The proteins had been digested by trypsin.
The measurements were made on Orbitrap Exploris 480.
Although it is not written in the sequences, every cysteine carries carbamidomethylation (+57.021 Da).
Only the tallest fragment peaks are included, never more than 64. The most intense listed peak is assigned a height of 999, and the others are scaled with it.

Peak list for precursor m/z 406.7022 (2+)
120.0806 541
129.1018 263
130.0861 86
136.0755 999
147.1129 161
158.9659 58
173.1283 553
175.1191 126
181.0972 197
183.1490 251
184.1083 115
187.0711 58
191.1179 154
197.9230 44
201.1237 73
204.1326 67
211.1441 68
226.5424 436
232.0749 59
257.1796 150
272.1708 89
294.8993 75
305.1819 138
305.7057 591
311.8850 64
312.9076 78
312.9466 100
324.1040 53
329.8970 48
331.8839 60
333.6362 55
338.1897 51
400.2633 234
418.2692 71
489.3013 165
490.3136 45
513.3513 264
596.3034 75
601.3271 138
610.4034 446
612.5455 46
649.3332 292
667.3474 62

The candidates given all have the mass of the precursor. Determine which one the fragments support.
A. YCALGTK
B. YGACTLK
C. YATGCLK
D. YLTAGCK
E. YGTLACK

A, which is YCALGTK.

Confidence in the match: firm
Identified fragments: y1-H2O (129.1018); y1-NH3 (130.0861); Imm-Y (136.0755); y1 (147.1129); y4-NH3 2+ (201.1237); y3 (305.1819); b2 (324.1040); y4 (418.2692); y5 (489.3013); y6 (649.3332)